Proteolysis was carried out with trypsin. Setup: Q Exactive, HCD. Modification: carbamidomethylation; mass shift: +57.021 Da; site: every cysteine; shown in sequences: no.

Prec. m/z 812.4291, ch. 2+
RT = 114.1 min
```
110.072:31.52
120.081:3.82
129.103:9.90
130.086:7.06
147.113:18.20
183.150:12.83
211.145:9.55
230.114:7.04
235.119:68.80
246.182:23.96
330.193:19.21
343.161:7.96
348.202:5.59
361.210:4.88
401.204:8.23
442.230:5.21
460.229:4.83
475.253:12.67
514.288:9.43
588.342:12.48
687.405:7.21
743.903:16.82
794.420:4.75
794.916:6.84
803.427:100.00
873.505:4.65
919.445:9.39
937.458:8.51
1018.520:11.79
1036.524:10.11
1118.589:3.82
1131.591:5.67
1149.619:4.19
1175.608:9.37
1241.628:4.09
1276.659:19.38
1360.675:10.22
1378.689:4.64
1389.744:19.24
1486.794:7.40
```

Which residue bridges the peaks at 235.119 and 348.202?
The step is 113.083; leucine or isoleucine (L/I) has residue mass 113.084 and matches it.

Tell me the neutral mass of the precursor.
From (m/z − 1.00728) × 2 we get 1622.844 Da.

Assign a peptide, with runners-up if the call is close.
HPLTGGGMSVVLNDVK
P(correct): 99%
Runners-up: -

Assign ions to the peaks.
imm(H) 110.072
y1-H2O 129.103
y1-NH3 130.086
y1 147.113
internal-PL-CO 183.150
internal-PL 211.145
b2 235.119
y2 246.182
b3-H2O 330.193
internal-LND 343.161
b3 348.202
y3 361.210
internal-VLND 442.230
b10-H2O^2+ 460.229
y4 475.253
y5 588.342
y6 687.405
y15^2+ 743.903
p-H2O^2+ 803.427
y8 873.505
b10-H2O 919.445
b10 937.458
b11-H2O 1018.520
b11 1036.524
y11 1118.589
b12-H2O 1131.591
b12 1149.619
y12 1175.608
y13 1276.659
b14-H2O 1360.675
b14 1378.689
y14 1389.744
y15 1486.794